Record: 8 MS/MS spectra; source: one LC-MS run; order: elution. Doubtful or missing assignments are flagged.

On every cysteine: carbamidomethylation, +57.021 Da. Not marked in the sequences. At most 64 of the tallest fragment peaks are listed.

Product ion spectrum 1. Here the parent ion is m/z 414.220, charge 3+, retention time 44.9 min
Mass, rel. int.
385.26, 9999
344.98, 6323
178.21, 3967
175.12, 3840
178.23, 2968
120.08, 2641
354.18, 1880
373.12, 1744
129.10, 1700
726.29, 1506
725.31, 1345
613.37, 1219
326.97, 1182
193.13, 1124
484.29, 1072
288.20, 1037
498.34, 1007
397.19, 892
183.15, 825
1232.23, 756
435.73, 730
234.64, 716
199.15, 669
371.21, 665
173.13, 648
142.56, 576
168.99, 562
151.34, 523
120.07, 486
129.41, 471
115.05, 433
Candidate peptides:
* QK[+114.0429]PCDLPLR 0.99
Source protein: Insulin-like growth factor 2 mRNA-binding protein 3 (IGF2BP3, O00425)
Annotated peaks: 175.12 y1, 193.13 y3^2+, 288.20 y2, 354.18 b2-NH3, 371.21 b2, 373.12 int PCD, 385.26 y3, 435.73 y7^2+, 498.34 y4, 613.37 y5, 725.31 b5-H2O, 726.29 b5-NH3

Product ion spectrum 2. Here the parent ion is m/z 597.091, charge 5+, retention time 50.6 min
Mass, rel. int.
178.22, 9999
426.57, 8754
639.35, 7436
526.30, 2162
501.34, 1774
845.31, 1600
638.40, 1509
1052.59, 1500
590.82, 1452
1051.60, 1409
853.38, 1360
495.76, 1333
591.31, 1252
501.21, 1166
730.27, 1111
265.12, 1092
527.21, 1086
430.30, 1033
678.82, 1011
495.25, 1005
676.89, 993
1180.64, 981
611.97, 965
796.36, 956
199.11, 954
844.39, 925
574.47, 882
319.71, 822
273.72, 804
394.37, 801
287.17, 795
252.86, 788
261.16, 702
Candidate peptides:
* YEHANDDKSSLK[+114.0429]SDPEGENIHAGLLK 0.45
* YEHANDDK[+114.0429]SSLKSDPEGENIHAGLLK 0.40
Source protein: Pyridoxal-dependent decarboxylase domain-containing protein 1 (PDXDC1, Q6P996)
Annotated peaks for the first candidate: 265.12 a2, 319.71 y6^2+, 426.57 y12^3+, 430.30 y4, 501.21 b4, 501.34 y5, 526.30 y10^2+, 527.21 int PEGEN, 590.82 y11^2+, 638.40 y6, 639.35 y12^2+, 730.27 b6, 845.31 b7, 1051.60 y10, 1180.64 y11

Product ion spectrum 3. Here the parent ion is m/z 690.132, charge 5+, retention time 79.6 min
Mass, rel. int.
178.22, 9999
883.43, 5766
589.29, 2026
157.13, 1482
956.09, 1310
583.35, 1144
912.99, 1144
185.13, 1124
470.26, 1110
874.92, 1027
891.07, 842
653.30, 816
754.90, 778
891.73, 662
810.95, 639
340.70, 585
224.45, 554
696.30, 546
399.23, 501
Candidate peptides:
* AIVDALPPPCESACTVPTDVDKWFHHQK[+114.0429]N 0.35
* AIVDALPPPCESACTVPTDVDK[+114.0429]WFHHQKN 0.25
Annotated peaks for the first candidate: 157.13 a2, 185.13 b2, 399.23 b4, 470.26 b5, 583.35 b6, 589.29 y13^3+, 874.92 y13-NH3^2+, 883.43 y13^2+

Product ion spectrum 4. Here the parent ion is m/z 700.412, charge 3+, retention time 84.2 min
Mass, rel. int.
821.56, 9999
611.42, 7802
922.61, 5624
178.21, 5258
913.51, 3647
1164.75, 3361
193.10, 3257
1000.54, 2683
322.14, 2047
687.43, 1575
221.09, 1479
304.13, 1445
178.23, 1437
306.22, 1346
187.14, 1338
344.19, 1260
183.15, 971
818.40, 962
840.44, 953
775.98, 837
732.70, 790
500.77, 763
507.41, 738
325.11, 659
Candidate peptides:
* GYTLATTQVK[+114.0429]TPIPLLLR 0.90
Source protein: Helicase SRCAP (SRCAP, Q6ZRS2)
Annotated peaks: 193.10 a2, 221.09 b2, 304.13 b3-H2O, 306.22 y5^2+, 322.14 b3, 344.19 int K[+114.0429]T, 611.42 y5, 818.40 b8-H2O, 821.56 y7, 922.61 y8, 1164.75 y9

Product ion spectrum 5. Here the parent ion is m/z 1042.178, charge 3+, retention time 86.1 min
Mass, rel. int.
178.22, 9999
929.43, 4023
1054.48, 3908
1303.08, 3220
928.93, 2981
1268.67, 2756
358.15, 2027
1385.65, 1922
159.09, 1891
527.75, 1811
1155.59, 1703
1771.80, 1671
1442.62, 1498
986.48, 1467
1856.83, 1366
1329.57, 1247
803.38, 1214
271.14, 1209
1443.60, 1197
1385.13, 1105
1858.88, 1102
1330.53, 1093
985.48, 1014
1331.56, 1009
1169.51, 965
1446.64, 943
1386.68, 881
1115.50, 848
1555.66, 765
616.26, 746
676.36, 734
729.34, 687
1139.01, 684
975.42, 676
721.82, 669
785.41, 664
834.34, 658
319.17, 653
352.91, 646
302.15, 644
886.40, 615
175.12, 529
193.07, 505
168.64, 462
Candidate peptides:
* LK[+114.0429]GIEEEEILPGFILCDPNNLCHSGR 0.90
Source protein: Eukaryotic peptide chain release factor GTP-binding subunit ERF3A (GSPT1, P15170)
Annotated peaks: 175.12 y1, 302.15 y3-NH3, 319.17 y3, 527.75 y9^2+, 616.26 y5, 721.82 y12^2+, 729.34 y6, 785.41 b13^2+, 928.93 y16^2+, 929.43 y16^2+ isotope, 985.48 y17^2+, 1054.48 y9, 1155.59 b9, 1169.51 y10, 1268.67 b10, 1329.57 y11, 1385.13 y24^2+, 1442.62 y12, 1856.83 y16

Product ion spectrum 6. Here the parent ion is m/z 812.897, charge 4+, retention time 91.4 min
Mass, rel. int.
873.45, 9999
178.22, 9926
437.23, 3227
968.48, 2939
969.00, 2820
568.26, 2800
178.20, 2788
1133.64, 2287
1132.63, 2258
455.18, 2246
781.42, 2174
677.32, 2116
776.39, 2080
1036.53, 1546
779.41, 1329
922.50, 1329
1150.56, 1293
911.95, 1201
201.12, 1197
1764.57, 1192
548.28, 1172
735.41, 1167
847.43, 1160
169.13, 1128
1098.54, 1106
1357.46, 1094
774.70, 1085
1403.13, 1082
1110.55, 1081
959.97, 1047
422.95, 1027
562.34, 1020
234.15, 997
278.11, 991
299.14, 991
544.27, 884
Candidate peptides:
* ISMK[+114.0429]NLLNHPWIMQDYNYPVEWQSK 0.90
Source protein: Maternal embryonic leucine zipper kinase (MELK, Q14680)
Annotated peaks: 201.12 b2, 234.15 y2, 437.23 y7^2+, 548.28 y4, 677.32 y5, 776.39 y6, 781.42 b12^2+, 873.45 y7, 959.97 b15-NH3^2+, 968.48 b15^2+

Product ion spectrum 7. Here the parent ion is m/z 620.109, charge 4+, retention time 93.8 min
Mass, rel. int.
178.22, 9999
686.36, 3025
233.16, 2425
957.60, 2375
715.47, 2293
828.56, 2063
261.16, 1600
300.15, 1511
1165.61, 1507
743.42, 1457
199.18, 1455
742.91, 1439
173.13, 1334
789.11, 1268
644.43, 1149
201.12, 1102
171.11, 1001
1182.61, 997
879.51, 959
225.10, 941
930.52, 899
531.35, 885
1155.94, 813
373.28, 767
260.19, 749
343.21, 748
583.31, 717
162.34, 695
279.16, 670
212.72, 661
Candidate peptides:
* LGELLGHPSFQVK[+114.0429]ELALSALLK 0.90
Source protein: Nucleolar complex protein 4 homolog (NOC4L, Q9BVI4)
Annotated peaks: 171.11 b2, 260.19 y2, 300.15 b3, 373.28 y3, 531.35 y5, 644.43 y6, 715.47 y7, 828.56 y8, 879.51 y15^2+, 957.60 y9

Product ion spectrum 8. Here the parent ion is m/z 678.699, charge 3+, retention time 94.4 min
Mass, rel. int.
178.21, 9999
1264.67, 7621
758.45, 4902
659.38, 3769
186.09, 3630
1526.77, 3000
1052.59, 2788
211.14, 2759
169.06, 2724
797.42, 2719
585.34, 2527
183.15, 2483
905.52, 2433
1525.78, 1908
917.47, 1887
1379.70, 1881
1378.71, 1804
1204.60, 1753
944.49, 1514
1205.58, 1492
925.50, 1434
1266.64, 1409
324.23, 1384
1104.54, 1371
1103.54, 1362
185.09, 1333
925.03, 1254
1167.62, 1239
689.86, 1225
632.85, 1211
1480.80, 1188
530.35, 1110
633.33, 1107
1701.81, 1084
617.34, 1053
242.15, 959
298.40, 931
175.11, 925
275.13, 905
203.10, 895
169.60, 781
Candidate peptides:
* GQPIIFNPDFFVEK[+114.0429]LR 0.99
Source protein: Rho GTPase-activating protein 19 (ARHGAP19, Q14CB8)
Annotated peaks: 169.06 b2-NH3, 183.15 int PI-CO, 186.09 b2, 211.14 int PI, 324.23 int PII, 530.35 y3, 585.34 int PIIFN, 632.85 y9^2+, 659.38 y4, 689.86 y10^2+, 758.45 y5, 905.52 y6, 1052.59 y7, 1167.62 y8, 1264.67 y9, 1378.71 y10, 1525.78 y11, 1526.77 y11 isotope

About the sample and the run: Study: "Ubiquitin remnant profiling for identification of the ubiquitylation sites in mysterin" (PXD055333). The sample originates from Homo sapiens. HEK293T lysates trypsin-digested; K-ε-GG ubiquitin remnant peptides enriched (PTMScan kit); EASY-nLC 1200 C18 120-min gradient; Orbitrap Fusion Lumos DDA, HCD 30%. The sample: strain: HEK293T; material: cells; genotype: mysterin RING finger mutant (H4014N) overexpression; extract: K-ε-GG ubiquitin remnant peptide enrichment. For digestion, trypsin was used. The instrument in this experiment was Orbitrap Fusion Lumos; ions were fragmented by HCD.